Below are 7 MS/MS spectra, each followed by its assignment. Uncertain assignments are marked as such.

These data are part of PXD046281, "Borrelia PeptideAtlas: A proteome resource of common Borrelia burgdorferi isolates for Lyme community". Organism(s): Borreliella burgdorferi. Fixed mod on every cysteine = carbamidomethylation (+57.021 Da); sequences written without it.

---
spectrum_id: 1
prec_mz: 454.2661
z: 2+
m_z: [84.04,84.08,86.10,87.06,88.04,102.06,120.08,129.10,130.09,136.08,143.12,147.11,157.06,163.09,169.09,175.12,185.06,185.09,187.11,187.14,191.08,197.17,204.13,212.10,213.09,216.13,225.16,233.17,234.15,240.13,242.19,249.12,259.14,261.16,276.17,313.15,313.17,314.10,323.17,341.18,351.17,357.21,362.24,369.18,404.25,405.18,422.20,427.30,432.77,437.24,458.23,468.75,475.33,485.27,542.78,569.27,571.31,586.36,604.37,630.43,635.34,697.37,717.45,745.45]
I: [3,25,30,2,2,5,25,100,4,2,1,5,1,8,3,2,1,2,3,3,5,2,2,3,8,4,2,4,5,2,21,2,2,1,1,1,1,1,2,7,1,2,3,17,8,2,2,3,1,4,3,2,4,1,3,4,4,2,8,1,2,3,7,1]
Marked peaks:
mz,ion
84.04,imm. E-H2O
84.08,imm. K-NH3
86.10,imm. L/I
102.06,imm. E
120.08,imm. F
129.10,y1-H2O
130.09,y1-NH3
147.11,y1
216.13,y2-H2O
234.15,y2
475.33,y4
586.36,y5-H2O
604.37,y5
717.45,y6
ID: [Acetyl]-FIEKISK via the M+1 peak
Confidence in the match: probable
Competing matches: none found
Neutral mass: 906.518 Da (M+1 peak)

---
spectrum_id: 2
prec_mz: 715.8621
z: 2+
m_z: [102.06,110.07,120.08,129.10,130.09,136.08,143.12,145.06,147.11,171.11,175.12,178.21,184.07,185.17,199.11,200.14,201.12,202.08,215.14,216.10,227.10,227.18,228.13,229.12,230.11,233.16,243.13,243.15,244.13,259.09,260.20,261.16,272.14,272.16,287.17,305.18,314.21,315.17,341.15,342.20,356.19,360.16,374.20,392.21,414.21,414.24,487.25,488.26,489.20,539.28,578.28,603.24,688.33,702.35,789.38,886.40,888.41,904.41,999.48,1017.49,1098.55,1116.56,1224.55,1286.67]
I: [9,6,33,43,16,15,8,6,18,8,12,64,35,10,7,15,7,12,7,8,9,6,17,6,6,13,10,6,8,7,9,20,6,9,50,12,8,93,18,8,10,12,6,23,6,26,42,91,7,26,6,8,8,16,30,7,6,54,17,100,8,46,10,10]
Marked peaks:
mz,ion
120.08,imm. F
129.10,y1-H2O
130.09,y1-NH3
136.08,imm. Y
147.11,y1
287.17,y3-H2O
305.18,y3
374.20,y4-H2O
392.21,y4
539.28,y5
702.35,y6
789.38,y7
886.40,y8-H2O
904.41,y8
999.48,y9-H2O
1017.49,y9
1098.55,y10-H2O
1116.56,y10
1286.67,y12
ID: [Acetyl]-TGLVLDSYFSGTK via the M+1 peak
Confidence in the match: secure
Competing matches: none found
Neutral mass: 1429.710 Da (M+1 peak)

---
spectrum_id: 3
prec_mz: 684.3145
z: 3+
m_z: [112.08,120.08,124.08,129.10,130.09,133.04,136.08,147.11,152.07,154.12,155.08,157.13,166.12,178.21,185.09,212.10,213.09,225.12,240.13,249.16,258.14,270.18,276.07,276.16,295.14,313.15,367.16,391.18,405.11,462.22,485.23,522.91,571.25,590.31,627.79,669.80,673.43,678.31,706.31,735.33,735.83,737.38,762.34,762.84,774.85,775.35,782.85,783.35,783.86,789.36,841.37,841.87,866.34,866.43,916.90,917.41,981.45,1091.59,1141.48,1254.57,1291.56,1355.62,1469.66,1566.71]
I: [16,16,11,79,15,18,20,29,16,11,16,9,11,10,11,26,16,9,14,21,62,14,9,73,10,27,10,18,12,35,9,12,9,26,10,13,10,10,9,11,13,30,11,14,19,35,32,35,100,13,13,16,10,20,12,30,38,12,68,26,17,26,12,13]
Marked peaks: nothing assigned
ID: not identified
Neutral mass: 2049.922 Da

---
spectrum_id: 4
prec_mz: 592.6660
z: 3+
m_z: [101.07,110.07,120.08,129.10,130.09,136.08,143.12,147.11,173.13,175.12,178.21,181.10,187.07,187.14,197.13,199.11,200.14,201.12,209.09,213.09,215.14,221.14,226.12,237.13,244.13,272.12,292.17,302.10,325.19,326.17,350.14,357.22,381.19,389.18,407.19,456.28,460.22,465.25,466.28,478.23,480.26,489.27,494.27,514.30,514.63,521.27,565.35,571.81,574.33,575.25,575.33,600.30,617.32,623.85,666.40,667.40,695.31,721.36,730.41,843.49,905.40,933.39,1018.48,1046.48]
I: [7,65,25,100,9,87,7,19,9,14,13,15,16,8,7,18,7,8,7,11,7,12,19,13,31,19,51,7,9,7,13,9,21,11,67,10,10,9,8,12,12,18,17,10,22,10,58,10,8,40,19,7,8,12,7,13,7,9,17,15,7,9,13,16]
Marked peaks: nothing assigned
ID: not identified
Neutral mass: 1774.976 Da

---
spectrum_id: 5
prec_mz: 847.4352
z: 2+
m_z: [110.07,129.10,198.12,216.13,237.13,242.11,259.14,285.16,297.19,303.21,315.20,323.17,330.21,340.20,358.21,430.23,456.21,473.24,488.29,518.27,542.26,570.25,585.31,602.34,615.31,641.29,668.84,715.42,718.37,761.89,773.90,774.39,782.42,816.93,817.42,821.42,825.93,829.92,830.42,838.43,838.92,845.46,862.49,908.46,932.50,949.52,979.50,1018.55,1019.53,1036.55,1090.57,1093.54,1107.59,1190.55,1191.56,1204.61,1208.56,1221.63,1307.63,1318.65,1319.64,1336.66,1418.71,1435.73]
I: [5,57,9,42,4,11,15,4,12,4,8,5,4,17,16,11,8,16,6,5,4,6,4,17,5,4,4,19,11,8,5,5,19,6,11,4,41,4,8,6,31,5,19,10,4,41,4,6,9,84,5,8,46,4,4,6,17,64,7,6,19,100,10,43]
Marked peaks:
mz,ion
129.10,y1-H2O
303.21,y2
488.29,y4
585.31,y5-NH3
602.34,y5
668.84,y12++
715.42,y6
718.37,y13++
782.42,y14++
838.43,parent-NH3++
838.92,parent-NH3++ iso1
845.46,y7-NH3
862.49,y7
932.50,y8-NH3
949.52,y8
1018.55,y9-H2O
1019.53,y9-NH3
1036.55,y9
1090.57,y10-NH3
1107.59,y10
1204.61,y11-NH3
1221.63,y11
1318.65,y12-H2O
1319.64,y12-H2O iso1
1336.66,y12
1418.71,y13-NH3
1435.73,y13
ID: [Acetyl]-SKVDNASSFLNNARK via the M+1 peak
Confidence in the match: secure
Competing matches: none found
Neutral mass: 1692.856 Da (M+1 peak)

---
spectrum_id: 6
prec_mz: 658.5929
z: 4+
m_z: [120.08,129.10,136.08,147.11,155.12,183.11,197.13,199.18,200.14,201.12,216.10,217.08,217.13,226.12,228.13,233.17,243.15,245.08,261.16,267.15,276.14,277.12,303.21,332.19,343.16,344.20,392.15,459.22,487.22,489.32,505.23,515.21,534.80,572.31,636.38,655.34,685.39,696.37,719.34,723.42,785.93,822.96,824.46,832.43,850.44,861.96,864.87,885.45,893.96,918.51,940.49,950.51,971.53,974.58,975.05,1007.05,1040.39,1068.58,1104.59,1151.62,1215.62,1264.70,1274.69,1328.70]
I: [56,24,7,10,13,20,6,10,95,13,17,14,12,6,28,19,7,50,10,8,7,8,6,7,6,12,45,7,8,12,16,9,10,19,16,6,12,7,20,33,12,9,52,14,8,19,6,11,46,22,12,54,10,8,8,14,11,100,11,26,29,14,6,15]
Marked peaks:
mz,ion
120.08,imm. F
129.10,y1-H2O
147.11,y1
183.11,LS-H2O internal
200.14,a2
201.12,LS internal
217.08,SE internal
228.13,b2
233.17,FI-CO internal
243.15,NK internal
245.08,DE internal
261.16,FI internal
277.12,EF internal
303.21,y2
343.16,b3
392.15,DEF internal
459.22,SENK internal
489.32,y4
505.23,LDEF internal
534.80,y9++
636.38,y5
723.42,y6
785.93,y13++
824.46,y7
850.44,y14++
861.96,y15-CH4SO++
885.45,y15-NH3++
893.96,y15++
918.51,y16-CH4SO++
950.51,y16++
971.53,y8
975.05,y17-CH4SO++
1007.05,y17++
1068.58,y9
1151.62,y10-CH4SO
1215.62,y10
1264.70,y11-CH4SO
1328.70,y11
ID: NLDEFILSENKIM[Oxidation]PFTSFSVRK
Confidence in the match: secure
Competing matches: none found
Mass error: +0.4 ppm; Neutral mass: 2630.342 Da

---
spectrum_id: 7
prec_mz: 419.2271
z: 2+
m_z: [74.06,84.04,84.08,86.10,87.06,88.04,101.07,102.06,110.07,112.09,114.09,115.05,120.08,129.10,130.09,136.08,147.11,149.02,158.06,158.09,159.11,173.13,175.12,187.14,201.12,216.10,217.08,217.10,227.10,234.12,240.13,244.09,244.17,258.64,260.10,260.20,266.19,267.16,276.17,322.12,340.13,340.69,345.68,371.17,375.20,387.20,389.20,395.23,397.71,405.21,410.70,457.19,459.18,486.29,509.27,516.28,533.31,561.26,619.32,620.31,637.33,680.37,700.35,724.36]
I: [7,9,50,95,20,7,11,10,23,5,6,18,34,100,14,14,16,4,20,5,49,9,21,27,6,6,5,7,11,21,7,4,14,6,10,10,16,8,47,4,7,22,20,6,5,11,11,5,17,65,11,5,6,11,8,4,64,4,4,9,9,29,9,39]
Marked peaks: nothing assigned
ID: none found
Neutral mass: 836.440 Da